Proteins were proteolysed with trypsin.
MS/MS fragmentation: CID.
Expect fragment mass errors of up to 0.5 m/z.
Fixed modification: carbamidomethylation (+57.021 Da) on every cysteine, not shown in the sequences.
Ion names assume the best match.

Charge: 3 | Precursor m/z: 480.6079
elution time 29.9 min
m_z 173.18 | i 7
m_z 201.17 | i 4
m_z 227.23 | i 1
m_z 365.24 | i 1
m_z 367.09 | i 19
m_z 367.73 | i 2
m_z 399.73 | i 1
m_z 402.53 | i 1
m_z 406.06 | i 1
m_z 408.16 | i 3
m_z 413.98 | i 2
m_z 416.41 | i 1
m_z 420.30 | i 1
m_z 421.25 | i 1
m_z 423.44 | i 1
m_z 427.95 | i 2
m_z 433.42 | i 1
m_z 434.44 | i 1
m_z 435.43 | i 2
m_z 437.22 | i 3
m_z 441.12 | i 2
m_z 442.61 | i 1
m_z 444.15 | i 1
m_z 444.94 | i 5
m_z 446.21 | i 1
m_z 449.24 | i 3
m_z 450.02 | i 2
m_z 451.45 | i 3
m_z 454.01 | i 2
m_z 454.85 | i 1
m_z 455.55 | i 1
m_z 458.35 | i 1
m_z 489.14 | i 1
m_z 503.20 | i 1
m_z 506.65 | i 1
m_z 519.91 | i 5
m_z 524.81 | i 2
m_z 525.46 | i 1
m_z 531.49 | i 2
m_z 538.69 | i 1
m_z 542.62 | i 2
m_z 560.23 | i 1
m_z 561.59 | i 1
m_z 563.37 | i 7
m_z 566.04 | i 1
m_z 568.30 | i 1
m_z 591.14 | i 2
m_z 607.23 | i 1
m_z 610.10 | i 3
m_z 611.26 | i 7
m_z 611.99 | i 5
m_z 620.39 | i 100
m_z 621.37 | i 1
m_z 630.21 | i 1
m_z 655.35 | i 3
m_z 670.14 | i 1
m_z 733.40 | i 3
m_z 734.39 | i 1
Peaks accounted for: none
Ranking: no peptide assigned
Neutral mass: 1438.802 Da